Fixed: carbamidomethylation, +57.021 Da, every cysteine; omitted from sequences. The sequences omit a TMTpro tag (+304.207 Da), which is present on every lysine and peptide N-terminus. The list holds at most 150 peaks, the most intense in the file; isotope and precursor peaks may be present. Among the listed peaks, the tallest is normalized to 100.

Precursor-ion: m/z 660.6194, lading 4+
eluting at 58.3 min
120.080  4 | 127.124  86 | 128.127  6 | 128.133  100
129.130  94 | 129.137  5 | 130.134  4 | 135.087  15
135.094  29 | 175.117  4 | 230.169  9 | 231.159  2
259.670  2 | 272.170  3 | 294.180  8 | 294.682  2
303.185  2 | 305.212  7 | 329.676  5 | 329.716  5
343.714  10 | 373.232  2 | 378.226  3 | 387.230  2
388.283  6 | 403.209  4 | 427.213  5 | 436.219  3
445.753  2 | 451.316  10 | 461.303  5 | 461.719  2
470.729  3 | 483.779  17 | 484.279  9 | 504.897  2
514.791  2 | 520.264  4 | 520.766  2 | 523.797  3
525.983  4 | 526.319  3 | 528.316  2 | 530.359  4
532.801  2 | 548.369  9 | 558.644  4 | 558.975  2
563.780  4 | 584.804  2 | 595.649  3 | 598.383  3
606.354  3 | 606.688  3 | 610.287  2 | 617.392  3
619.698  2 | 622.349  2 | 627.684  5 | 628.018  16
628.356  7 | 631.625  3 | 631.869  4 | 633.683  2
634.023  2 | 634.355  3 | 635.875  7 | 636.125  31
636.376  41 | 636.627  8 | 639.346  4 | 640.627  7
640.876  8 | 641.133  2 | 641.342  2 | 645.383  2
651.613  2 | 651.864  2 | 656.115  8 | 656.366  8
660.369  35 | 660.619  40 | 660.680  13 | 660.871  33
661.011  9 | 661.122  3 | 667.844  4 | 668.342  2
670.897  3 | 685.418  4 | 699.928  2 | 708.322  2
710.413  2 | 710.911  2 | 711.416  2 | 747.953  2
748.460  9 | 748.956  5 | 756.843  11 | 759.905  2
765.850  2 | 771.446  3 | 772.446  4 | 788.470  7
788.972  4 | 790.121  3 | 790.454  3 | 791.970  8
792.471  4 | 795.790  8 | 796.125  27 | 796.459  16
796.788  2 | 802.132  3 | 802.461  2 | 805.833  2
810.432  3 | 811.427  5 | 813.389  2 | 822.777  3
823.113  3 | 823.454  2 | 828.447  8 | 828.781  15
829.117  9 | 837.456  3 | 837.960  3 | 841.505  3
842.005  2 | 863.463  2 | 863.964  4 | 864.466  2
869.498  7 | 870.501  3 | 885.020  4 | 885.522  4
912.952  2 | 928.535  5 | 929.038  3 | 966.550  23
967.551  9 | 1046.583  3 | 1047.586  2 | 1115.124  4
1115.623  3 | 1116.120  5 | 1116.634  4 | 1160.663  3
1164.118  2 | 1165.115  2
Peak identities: 451.316 y1; 598.383 y2; 685.418 y3; 772.446 y4; 869.498 y5; 966.550 y6; 483.779 y6++; 699.928 y7++; 748.460 y8++; 791.970 y9++; 528.316 y9+++; 841.505 y10++; 885.020 y11++; 928.535 y12++; 231.159 b1++; 259.670 b2++; 436.219 b5++; 837.456 b10++; 558.644 b10+++; 294.180 b3-H3PO4++; 343.714 b4-H3PO4++; 387.230 b5-H3PO4++; 427.213 b5-H2O++; 470.729 b6-H2O++; 520.264 b7-H2O++; 1046.583 b8-H3PO4; 523.797 b8-H3PO4++; 563.780 b8-H2O++; 788.470 b10-H3PO4++; 828.447 b10-H2O++; 636.125 prec-H3PO4++++; 656.115 prec-H2O++++; 656.366 prec-NH3++++; 660.619 prec++++; 530.359 internal PK; 617.392 internal SPK; 120.080 immonium F; 305.212 cleaved tag; 127.124 tag reporter; 128.127 tag reporter; 128.133 tag reporter; 129.130 tag reporter; 129.137 tag reporter; 130.134 tag reporter; 294.682 b3-H3PO4++ isotope; 484.279 y6++ isotope; 520.766 b7-H2O++ isotope; 558.975 b10+++ isotope; 636.376 prec-H3PO4++++ isotope; 636.627 prec-H3PO4++++ 2nd isotope; 660.871 prec++++ isotope; 661.122 prec++++ 2nd isotope; 748.956 y8++ isotope; 788.972 b10-H3PO4++ isotope; 792.471 y9++ isotope; 837.960 b10++ isotope; 842.005 y10++ isotope; 870.501 y5 isotope; 885.522 y11++ isotope; 929.038 y12++ isotope; 967.551 y6 isotope; 1047.586 b8-H3PO4 isotope
Call: RGS[Phospho]VSSVSPKPPSSFK - 98%
Mods: phosphorylation on S3
Molecular formula: C96[13C]21H195N24[15N]6O35P
Calculated mass: 2638.4665 Da
Precursor mass error: -6.8 ppm
Cleavages seen: 14 of 15
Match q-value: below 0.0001
Measured neutral mass: 2638.448 Da
Order not shown by the fragments: S3-V4

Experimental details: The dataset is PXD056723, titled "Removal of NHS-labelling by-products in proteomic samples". The study covers Homo sapiens and Bos taurus. The protease here was trypsin. The peptide ions were fragmented by HCD; the mass spectrometer was Orbitrap Ascend.